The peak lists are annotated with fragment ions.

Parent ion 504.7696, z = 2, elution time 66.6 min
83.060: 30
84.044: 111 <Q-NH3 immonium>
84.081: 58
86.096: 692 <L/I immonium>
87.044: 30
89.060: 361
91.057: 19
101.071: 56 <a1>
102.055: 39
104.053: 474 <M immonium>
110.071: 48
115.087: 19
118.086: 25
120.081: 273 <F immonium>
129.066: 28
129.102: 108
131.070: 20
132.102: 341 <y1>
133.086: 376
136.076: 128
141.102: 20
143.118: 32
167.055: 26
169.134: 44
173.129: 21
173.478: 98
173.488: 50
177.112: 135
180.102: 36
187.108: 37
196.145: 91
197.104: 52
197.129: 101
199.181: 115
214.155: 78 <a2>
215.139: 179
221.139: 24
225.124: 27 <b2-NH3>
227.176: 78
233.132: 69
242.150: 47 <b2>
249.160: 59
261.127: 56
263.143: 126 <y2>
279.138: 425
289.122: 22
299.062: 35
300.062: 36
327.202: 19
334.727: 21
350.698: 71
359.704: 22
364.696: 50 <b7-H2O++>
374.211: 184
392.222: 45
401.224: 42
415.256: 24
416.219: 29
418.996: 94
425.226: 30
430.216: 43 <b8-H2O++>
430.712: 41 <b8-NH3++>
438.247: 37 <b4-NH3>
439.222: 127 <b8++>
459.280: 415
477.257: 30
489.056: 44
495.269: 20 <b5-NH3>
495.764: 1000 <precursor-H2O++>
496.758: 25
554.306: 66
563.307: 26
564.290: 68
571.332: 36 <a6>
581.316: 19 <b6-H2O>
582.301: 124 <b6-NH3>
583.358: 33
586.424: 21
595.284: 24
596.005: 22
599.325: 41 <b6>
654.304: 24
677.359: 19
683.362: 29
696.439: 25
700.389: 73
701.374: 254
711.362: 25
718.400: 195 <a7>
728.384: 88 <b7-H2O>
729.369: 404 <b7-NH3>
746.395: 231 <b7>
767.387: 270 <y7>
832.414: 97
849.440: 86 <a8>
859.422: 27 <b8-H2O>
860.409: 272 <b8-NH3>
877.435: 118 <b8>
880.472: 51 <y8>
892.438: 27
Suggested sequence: QLGRGSFML
Est. probability: 0.99
Modifications: none | Molecular formula: C44H73N13O12S | Error: +2.4 ppm | Share of listed intensity explained: 52% | Source protein: COP9 signalosome complex subunit 5 (COPS5, Q92905) | Taxon: Homo sapiens | Precursor neutral mass: 1007.525 Da | Residues the ladder does not order: G3-S6

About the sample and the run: Sample source (organism): Homo sapiens. Data were acquired on peptides that had not been treated with a protease. Instrument: Orbitrap Fusion (fragmentation by HCD).